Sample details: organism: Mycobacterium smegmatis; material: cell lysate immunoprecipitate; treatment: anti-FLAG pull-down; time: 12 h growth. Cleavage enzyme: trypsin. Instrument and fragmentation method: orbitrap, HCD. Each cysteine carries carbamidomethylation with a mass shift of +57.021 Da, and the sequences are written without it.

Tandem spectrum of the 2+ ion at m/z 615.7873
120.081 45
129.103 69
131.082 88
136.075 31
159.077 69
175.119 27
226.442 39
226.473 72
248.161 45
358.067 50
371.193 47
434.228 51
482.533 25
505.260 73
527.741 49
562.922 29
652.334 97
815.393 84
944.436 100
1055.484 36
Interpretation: SAQEYFAGETK
Confidence: firm
Runners-up: none
Chemical formula: C54H79N13O20
Precursor mass error: +2.9 ppm
Matched intensity: 74%
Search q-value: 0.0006
Precursor neutral mass: 1229.560 Da
Ion assignments:
120.081 45 imm(F)
129.103 69 y1-H2O
131.082 88 a2
136.075 31 imm(Y)
159.077 69 b2
175.119 27 unknown
226.442 39 unknown
226.473 72 unknown
248.161 45 y2
358.067 50 unknown
371.193 47 unknown
434.228 51 y4
482.533 25 unknown
505.260 73 y5
527.741 49 y9-H2O 2+
562.922 29 unknown
652.334 97 y6
815.393 84 y7
944.436 100 y8
1055.484 36 y9-NH3